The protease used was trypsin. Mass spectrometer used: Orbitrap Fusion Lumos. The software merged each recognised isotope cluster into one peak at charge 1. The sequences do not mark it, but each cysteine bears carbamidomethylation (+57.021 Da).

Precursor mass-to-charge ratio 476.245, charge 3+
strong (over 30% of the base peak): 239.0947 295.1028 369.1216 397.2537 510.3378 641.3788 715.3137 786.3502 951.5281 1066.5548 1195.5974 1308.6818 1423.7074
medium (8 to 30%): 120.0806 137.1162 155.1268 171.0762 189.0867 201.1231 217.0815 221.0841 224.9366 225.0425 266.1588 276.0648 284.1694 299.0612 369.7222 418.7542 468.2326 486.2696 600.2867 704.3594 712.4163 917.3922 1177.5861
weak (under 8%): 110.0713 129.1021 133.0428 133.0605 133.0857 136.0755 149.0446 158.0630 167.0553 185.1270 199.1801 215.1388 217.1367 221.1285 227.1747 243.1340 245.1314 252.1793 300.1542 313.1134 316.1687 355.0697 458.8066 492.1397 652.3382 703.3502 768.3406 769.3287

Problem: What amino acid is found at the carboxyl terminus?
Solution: It is lysine (K).

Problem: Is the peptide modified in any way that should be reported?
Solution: Affirmative: a heavy SILAC label on K1 and a heavy SILAC label on K12.

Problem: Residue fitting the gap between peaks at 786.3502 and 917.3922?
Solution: A gap of 131.0420 fits methionine (M), residue mass 131.0405.

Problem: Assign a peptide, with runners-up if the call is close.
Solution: K[+8.0142]SFNDDAMLIEK[+8.0142], almost certain, 99%

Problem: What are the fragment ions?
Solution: {"imm F": 120.0806, "y1-H2O": 137.1162, "y1": 155.1268, "b4^2": 243.1340, "y2-H2O": 266.1588, "y2": 284.1694, "int(AML)": 316.1687, "y3": 397.2537, "b4-NH3": 468.2326, "y4": 510.3378, "b5": 600.2867, "y5": 641.3788, "y6": 712.4163, "b6": 715.3137, "b7-H2O": 768.3406, "b7-NH3": 769.3287, "b7": 786.3502, "b8": 917.3922}